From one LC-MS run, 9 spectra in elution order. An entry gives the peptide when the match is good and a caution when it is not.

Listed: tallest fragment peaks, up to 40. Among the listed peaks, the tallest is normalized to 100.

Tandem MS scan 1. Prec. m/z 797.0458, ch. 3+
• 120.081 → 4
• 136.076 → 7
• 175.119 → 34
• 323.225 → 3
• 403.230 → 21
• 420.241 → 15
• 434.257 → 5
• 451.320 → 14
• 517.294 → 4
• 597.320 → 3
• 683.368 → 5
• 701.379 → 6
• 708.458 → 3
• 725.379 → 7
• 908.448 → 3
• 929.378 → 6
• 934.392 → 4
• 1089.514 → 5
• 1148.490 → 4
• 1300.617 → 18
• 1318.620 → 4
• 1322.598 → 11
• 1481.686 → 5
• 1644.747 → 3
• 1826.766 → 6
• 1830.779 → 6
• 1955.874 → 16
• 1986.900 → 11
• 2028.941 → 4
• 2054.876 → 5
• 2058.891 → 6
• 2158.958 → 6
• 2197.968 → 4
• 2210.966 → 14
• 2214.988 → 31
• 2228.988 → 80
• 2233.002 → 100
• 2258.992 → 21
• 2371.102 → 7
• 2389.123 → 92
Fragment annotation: y1 +R 175.119, y3 +LD 403.230, y7 908.448, y11 1300.617, y16 1955.874, b1 +[TMTpro]-E 434.257, b2 +Y 597.320, b3 +Q 725.379, b6 +LND[Cation:Na] 1089.514, b9 +SAA 1318.620, b10 +Y 1481.686, b11 +Y 1644.747, b14 +LND 1986.900, b16-NH3 2197.968, p 2389.123, imm. Y 136.076
Candidate: [TMTpro]-EYQLNDSAAYYLNDLDR, carrying a sodium ion in place of a proton (+21.982 Da) at an undetermined site
Match confidence: 0.90
Other possibilities: n/a

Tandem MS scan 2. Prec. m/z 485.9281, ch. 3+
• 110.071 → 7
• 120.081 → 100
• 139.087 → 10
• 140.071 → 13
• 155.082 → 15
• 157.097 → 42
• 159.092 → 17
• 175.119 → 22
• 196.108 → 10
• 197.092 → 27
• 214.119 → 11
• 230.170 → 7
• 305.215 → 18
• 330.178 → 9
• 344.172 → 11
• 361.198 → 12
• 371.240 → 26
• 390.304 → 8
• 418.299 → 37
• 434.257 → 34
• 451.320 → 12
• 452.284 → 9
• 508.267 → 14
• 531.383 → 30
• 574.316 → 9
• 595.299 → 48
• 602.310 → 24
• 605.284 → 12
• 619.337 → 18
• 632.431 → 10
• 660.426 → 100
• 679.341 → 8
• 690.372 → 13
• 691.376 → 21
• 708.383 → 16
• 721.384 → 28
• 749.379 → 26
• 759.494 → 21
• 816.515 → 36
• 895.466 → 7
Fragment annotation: -
Candidate: not identified

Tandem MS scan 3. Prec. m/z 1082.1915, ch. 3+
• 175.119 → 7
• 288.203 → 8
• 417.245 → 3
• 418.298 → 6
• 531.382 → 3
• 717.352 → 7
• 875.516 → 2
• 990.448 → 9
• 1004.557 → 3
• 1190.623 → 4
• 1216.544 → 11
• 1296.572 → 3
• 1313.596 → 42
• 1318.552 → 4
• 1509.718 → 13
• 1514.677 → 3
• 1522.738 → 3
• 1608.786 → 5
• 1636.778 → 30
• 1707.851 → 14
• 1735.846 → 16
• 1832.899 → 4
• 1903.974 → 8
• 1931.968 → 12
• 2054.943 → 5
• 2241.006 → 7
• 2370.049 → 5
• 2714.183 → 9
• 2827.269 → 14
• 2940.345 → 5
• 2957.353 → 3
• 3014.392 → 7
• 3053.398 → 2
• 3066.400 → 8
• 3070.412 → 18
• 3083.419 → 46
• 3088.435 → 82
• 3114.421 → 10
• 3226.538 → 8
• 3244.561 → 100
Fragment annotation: -
Candidate: unassigned

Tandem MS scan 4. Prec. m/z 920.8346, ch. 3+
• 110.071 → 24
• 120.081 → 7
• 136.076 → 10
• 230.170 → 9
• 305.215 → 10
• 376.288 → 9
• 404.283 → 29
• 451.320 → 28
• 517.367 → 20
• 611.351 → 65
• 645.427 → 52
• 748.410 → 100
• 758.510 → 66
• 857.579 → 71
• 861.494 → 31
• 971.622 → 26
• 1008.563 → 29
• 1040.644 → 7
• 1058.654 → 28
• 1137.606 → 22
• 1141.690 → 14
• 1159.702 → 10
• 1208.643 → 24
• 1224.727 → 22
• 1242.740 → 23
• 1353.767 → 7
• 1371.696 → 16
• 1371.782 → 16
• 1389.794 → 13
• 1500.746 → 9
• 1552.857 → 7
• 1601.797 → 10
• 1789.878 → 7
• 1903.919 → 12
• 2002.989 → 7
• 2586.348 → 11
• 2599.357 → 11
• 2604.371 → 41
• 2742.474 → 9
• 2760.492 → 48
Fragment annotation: y1 +K[TMTpro] 451.320, y2 +C[Carbamidomethyl] 611.351, y3 +H 748.410, y4 +L 861.494, y5 +F 1008.563, y6 +E 1137.606, y7 +A 1208.643, y8 +Y 1371.696, y9 +E 1500.746, y10 +T 1601.797, y12 +ST 1789.878, y13 +N 1903.919, y14 +V 2002.989, b1 +[TMTpro]-V 404.283, b2 +L 517.367, b3 +Q 645.427, b4 +L 758.510, b5 +V 857.579, b6 +N 971.622, b7 +S 1058.654, b8 +T 1159.702, b10 +TE 1389.794, b11 +Y 1552.857, b7-H2O 1040.644, b8-H2O 1141.690, b9-H2O 1242.740, b10-H2O 1371.782, a1 376.288, p 2760.492, imm. H 110.071, imm. F 120.081, imm. Y 136.076, whole tag 305.215
Candidate: [TMTpro]-VLQLVNSTTEYAEFLHC[Carbamidomethyl]K[TMTpro]
Match confidence: 0.99
Other possibilities: n/a
Modifications: a TMTpro tag on the N-terminus, carbamidomethylation on C17 and a TMTpro tag on K18
Error: +0.2 ppm
Bonds covered: 17 of 17

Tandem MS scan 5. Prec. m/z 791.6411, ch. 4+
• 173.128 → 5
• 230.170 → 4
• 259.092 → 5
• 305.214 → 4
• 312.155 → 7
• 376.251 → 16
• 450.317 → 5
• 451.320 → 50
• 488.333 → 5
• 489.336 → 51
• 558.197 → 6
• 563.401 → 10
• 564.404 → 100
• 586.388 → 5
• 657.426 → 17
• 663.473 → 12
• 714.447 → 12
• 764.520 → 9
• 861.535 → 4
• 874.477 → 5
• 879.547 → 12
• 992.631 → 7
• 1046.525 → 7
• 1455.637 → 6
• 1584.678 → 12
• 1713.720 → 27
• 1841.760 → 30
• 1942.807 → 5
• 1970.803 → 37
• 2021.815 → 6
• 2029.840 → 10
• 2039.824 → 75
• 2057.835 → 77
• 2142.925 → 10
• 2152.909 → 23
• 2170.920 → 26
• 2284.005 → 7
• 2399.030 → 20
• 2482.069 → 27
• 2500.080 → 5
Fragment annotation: y1 +K[TMTpro] 451.320, y2 +L 564.404, y3 +V 663.473, y4 +T 764.520, y5 +D 879.547, y6 +L 992.631, b1 +[TMTpro]-A 376.251, b2 +I 489.336, b3 +P 586.388, b4 +A 657.426, b5 +G 714.447, b6 +C[Carbamidomethyl] 874.477, b8 +GD 1046.525, b11 +EEE[Cation:Na] 1455.637, b12 +E 1584.678, b13 +E 1713.720, y5-H2O 861.535, int EE 259.092, int PAGC[Carbamidomethyl]GD 558.197, whole tag 305.214
Candidate: [TMTpro]-AIPAGC[Carbamidomethyl]GDEEEEEEESILDTVLK[TMTpro] + a sodium ion in place of a proton (+21.982 Da) (site open)
Match confidence: 0.90
Other possibilities: n/a

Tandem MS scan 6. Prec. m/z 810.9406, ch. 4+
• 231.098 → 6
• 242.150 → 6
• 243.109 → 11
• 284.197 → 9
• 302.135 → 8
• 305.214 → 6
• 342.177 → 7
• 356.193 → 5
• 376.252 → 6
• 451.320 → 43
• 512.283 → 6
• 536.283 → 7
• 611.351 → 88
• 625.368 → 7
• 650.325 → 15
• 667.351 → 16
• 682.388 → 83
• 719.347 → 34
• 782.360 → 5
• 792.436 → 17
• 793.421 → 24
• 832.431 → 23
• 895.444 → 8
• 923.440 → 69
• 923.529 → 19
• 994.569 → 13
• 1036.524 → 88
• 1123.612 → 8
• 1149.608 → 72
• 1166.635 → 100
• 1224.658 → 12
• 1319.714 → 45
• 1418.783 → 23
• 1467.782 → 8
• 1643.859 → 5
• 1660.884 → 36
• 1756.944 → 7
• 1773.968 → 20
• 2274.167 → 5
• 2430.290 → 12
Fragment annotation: y1 +K[TMTpro] 451.320, y2 +C[Carbamidomethyl] 611.351, y3 +A 682.388, y5 +IQ 923.529, y6 +A 994.569, y7 +E 1123.612, y8 +T 1224.658, y11 +GSV 1467.782, b1 +[TMTpro]-A 376.252, b2 +C[Carbamidomethyl] 536.283, b3 +N 650.325, b5 +C[Carbamidomethyl]L 923.440, b6 +L 1036.524, b7 +L 1149.608, b8 +K[Acetyl] 1319.714, b9 +V 1418.783, b11 +NQ 1660.884, b12 +I 1773.968, y4-H2O 792.436, y4-NH3 793.421, b11-NH3 1643.859, b12-NH3 1756.944, a5 895.444, int TE 231.098, int QI 242.150, int NQ 243.109, int LK[Acetyl] 284.197, int TEA 302.135, int VNQ 342.177, int NQI 356.193, int K[Acetyl]VNQ 512.283, whole tag 305.214
Candidate: [TMTpro]-AC[Carbamidomethyl]NC[Carbamidomethyl]LLLK[Acetyl]VNQIGSVTEAIQAC[Carbamidomethyl]K[TMTpro]
Match confidence: 0.90
Other possibilities: n/a
Modifications: a TMTpro tag on the N-terminus, carbamidomethylation on C2, carbamidomethylation on C4, acetylation on K8, carbamidomethylation on C22 and a TMTpro tag on K23
Error: +0.2 ppm
Bonds covered: 17 of 22

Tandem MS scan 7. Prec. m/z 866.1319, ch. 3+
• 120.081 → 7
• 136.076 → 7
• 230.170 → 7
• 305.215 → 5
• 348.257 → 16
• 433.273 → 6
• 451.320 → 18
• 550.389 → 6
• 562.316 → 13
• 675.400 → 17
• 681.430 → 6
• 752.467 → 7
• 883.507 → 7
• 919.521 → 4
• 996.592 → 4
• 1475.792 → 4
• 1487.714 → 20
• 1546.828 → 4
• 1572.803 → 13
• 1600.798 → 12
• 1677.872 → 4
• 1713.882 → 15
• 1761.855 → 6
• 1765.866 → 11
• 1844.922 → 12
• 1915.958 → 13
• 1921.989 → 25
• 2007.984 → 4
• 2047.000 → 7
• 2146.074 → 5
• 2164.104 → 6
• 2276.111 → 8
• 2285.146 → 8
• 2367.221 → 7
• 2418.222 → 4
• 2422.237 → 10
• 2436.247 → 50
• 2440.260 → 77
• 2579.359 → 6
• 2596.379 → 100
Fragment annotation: y1 +K[TMTpro] 451.320, y2 +V 550.389, y3 +M 681.430, y4 +A 752.467, y5 +M 883.507, y6 +I 996.592, y10 1475.792, y11 +A 1546.828, y12 +M 1677.872, y14 +PF 1921.989, y16 +EL 2164.104, b1 +[TMTpro]-Q 433.273, b2 +E 562.316, b3 +L 675.400, b5 +PF 919.521, b10 1487.714, b11 +I 1600.798, b12 +I 1713.882, b13 +M 1844.922, b14 +A 1915.958, b15 +M 2047.000, b16 +V 2146.074, a11 1572.803, p 2596.379, imm. F 120.081, whole tag 305.215
Candidate: [TMTpro]-QELPFMATENIIMAMVK[TMTpro] + a sodium ion in place of a proton (+21.982 Da) (site open)
Match confidence: 0.90
Other possibilities: n/a

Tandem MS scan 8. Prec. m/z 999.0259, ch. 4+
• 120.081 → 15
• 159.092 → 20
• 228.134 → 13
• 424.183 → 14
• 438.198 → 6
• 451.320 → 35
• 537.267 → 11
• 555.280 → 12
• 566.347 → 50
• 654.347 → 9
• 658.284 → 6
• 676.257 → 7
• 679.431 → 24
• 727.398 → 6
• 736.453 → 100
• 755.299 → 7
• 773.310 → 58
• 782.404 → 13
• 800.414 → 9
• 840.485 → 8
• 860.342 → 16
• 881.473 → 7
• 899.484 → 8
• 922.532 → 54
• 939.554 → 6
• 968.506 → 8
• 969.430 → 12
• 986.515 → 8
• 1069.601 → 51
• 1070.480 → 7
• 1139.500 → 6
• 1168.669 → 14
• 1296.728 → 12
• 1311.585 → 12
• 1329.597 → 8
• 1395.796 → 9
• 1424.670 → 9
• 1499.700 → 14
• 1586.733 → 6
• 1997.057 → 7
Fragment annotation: y1 +K[TMTpro] 451.320, y2 +D 566.347, y3 +L 679.431, y4 +G 736.453, y5 +W 922.532, y6 +F 1069.601, y7 +V 1168.669, y8 +Q 1296.728, y9 +V 1395.796, b9 800.414, b10 +V 899.484, b11 +S 986.515, b6-H2O 555.280, b7-H2O 654.347, b9-H2O 782.404, b10-H2O 881.473, b11-H2O 968.506, p^2 1997.057, int VQ 228.134, int PPGGD 424.183, imm. F 120.081, imm. W 159.092
Candidate: EGSVSIVGAVSPPGGDFSDPVTSATLGIVQVFWGLDK[TMTpro]
Match confidence: 0.90
Other possibilities: n/a
Modifications: a TMTpro tag on K37
Error: +0.0 ppm
Bonds covered: 12 of 36

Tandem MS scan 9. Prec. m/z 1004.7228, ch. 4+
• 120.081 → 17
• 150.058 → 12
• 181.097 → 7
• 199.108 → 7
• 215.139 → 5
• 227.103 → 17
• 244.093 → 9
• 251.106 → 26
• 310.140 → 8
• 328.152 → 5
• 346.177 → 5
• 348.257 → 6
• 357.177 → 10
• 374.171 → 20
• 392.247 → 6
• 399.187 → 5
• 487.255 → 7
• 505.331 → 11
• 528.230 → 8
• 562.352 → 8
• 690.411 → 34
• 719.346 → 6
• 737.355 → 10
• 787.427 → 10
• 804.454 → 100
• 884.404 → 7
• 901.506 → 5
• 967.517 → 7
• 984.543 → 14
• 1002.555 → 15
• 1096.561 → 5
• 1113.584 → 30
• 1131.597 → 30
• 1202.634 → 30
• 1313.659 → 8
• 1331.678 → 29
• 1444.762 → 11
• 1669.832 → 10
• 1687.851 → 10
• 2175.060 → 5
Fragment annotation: y1 +M 150.058, y2 +T 251.106, y6 737.355, b1 +[TMTpro]-S 392.247, b2 +L 505.331, b3 +G 562.352, b4 +Q 690.411, b5 +N 804.454, b6 +P 901.506, b7 +T 1002.555, b8 +E 1131.597, b9 +A 1202.634, b10 +E 1331.678, b11 +L 1444.762, b13 +QD 1687.851, b17 2175.060, y3-H2O 346.177, y6-H2O 719.346, b5-NH3 787.427, b7-H2O 984.543, b8-H2O 1113.584, b10-H2O 1313.659, b13-H2O 1669.832, int PT-H2O 181.097, int PT 199.108, int TI 215.139, int PE 227.103, int QD 244.093, int PTE-H2O 310.140, int PTE 328.152, int LQD 357.177, int FPE 374.171, int PTEA 399.187, int PEFL 487.255, int PTEAE 528.230, imm. F 120.081
Candidate: [TMTpro]-SLGQNPTEAELQDMINEVDADGNGTIDFPEFLTM
Match confidence: 0.90
Other possibilities: n/a
Modifications: a TMTpro tag on the N-terminus
Error: -1.4 ppm
Bonds covered: 16 of 33

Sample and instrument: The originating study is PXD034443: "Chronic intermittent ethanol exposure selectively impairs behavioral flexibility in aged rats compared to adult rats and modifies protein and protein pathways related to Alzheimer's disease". Sample: Rattus norvegicus. Conditions of this sample: material: hippocampus; time: young adult (8 weeks old at start); tmt mix: ethanol gavage and water gavage rats; fraction: 14. Enzymatic digestion was performed using trypsin. The mass spectrometer used for acquisition was Q Exactive HF.